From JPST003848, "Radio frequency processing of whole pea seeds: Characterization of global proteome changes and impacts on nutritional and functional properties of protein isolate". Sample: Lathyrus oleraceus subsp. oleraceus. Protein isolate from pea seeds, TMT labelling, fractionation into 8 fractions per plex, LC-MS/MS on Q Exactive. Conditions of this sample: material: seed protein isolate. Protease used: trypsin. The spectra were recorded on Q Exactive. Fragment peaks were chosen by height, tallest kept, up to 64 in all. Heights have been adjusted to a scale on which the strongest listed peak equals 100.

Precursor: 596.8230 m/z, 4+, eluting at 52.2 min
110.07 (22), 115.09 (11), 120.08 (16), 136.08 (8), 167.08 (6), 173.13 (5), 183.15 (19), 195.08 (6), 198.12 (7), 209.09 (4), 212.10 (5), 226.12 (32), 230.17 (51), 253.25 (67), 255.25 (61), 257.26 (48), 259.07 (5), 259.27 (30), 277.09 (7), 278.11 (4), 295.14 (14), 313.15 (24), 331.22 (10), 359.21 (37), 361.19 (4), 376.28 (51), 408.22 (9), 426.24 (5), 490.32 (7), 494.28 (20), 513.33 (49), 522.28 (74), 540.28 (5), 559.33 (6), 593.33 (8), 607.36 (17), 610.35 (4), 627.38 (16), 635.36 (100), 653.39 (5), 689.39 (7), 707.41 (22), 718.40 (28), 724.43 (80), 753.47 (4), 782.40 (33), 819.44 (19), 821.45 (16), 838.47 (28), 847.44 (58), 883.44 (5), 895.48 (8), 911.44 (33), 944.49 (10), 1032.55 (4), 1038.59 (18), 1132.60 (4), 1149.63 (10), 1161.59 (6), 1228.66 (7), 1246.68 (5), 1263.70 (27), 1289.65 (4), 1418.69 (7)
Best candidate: (tmt)-EYLM(ox)EPLPQSINPNHK(tmt)
Match probability: 0.99
Chemical formula: C101[13C]8H172N24[15N]2O31S
Theoretical neutral mass: 2383.2612 Da
Mass error: +0.7 ppm
Cleavages seen: 12 of 15
Order taken from the database: P6-L7, P8-Q9, S10-I11
Ion assignments: 635.36 -> b3; 724.43 -> y4; 522.28 -> b2; 847.44 -> b5-CH4SO; 230.17 -> whole tag; 376.28 -> y1; 513.33 -> y2; 359.21 -> b1; 911.44 -> b5; 782.40 -> b4; 226.12 -> internal-PQ; 718.40 -> b4-CH4SO; 838.47 -> y5; 1263.70 -> y9; 313.15 -> internal-PQS; 707.41 -> y4-NH3; 110.07 -> Imm-H; 494.28 -> a2; 1038.59 -> y7; 607.36 -> a3; 821.45 -> y5-NH3; 627.38 -> y3; 295.14 -> internal-PQS-H2O; 1149.63 -> y8-NH3; 944.49 -> b6-CH4SO; 331.22 -> a1; 136.08 -> Imm-Y; 277.09 -> internal-M(ox)E; 198.12 -> internal-PQ-CO; 259.07 -> internal-M(ox)E-H2O; 540.28 -> internal-PQSIN; 426.24 -> internal-LPQS; 1246.68 -> y9-NH3; 212.10 -> internal-NP; 883.44 -> a5; 610.35 -> y3-NH3